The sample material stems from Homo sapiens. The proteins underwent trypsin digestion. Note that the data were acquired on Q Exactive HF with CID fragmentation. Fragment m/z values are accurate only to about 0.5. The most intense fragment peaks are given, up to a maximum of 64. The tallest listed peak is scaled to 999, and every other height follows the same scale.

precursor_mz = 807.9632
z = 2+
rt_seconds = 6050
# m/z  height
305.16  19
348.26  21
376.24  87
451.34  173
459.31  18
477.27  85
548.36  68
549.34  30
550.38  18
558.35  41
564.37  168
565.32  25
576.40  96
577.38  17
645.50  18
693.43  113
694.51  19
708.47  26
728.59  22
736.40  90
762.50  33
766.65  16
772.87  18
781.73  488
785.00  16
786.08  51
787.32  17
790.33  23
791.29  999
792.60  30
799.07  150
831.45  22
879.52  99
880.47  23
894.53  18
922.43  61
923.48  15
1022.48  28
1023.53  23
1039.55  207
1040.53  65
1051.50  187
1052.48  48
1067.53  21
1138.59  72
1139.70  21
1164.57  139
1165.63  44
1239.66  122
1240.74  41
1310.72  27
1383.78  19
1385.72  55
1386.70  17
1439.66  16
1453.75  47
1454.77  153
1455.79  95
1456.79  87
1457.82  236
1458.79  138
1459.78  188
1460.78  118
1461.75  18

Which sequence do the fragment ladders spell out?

The precursor ion at m/z 807.9632 carries charge 2+, so its neutral mass is 1613.912 Da.

With water plus a proton (19.018) as the starting point, the y ladder from the C-terminus reads:
y1 451.34: +432.32 = K(+304.21)
y2 564.37: +113.03 = L/I
y3 693.43: +129.06 = E
y4 879.52: +186.09 = W
y5 1039.55: +160.03 = C(+57.02)
y6 1138.59: +99.04 = V
y7 1239.66: +101.07 = T
Subtract the last y ion from the whole peptide (MH+): 375.26 = A with the terminal +304.21

Start at 1.007 (a proton) and follow the b series from the N-terminus:
b1 376.24: +375.23 = A with the terminal +304.21
b2 477.27: +101.03 = T
b3 576.40: +99.13 = V
b4 736.40: +160.00 = C(+57.02)
b5 922.43: +186.03 = W
b6 1051.50: +129.07 = E
b7 1164.57: +113.07 = L/I
Last b ion to MH+ minus water: 432.34 = K(+304.21)

The match is (+304.21)-ATVC(+57.02)WELK(+304.21) (calculated mass 1613.910 Da). The steps do not tell L from I, so the letters chosen there are not shown by the ladders.

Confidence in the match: secure
Peak labels:
y1: 451.34
y2: 564.37
y3: 693.43
y4: 879.52
y5: 1039.55
y6: 1138.59
y7: 1239.66
b1: 376.24
b2: 477.27
b3: 576.40
b4: 736.40
b5: 922.43
b6: 1051.50
b7: 1164.57
y5-NH3: 1022.48
b2-H2O: 459.31
b3-H2O: 558.35
a1: 348.26
a3: 548.36
a4: 708.47
parent-H2O++: 799.07
y2 isotope: 565.32
b3 isotope: 577.38
y3 isotope: 694.51
y4 isotope: 880.47
b5 isotope: 923.48
y5 isotope: 1040.53
b6 isotope: 1052.48
y6 isotope: 1139.70
b7 isotope: 1165.63
y7 isotope: 1240.74